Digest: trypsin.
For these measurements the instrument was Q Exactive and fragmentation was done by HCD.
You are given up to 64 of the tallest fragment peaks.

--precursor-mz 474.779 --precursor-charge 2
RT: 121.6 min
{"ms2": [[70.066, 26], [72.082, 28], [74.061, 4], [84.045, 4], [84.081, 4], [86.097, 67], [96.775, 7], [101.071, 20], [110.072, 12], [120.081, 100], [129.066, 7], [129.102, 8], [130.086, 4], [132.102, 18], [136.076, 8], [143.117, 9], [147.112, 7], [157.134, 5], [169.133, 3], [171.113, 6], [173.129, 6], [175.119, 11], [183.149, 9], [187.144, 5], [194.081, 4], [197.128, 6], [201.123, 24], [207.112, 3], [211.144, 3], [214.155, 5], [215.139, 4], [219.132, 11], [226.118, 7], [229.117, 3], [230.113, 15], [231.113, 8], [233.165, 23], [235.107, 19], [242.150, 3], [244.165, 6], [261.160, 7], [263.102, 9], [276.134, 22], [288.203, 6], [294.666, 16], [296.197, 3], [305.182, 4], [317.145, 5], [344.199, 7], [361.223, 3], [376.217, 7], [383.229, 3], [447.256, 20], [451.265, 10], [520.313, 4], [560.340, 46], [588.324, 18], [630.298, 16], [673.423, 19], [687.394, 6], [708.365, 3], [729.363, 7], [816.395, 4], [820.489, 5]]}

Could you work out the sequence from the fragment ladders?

A neutral mass of 947.543 Da follows from the precursor at m/z 474.779 with charge 2+.

Starting from water plus a proton (19.018), the y series reads from the C-terminus:
y1 147.112: +128.094 = K
y3 305.182: +158.070 = possibly A + S, or G + T (order not shown)
y4 376.217: +71.035 = A
y5 447.256: +71.039 = A
y6 560.340: +113.084 = L/I
y7 673.423: +113.083 = L/I
y8 820.489: +147.066 = F
Remaining mass between the last y ion and MH+: 128.06 = possibly Q, or A + G (order not shown)

b series, read from the N-terminus, starting from a proton (1.007):
b? 129.066: +128.059 = possibly Q, or A + G (order not shown)
b? 276.134: +147.068 = F

From these steps alone: [128.059]FLLAA[158.070]K. Leu and Ile weigh the same, so both are written L.

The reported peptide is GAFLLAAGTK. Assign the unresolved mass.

The gap of 128.059 is GA, calculated 128.059.
The gap of 158.070 is GT, calculated 158.069.
Whole peptide: calculated 947.544 Da, measured 947.543.

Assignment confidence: confident
Interpreted peaks:
Imm-T 74.061
Imm-K-NH3 84.081
Imm-L/I 86.097
a2 101.071
Imm-F 120.081
b2 129.066
y1-H2O 129.102
y1-NH3 130.086
y1 147.112
internal AGT 230.113
internal FL-CO 233.165
internal FL 261.160
b3 276.134
y3 305.182
y4 376.217
y5 447.256
y6 560.340
y7 673.423
y8 820.489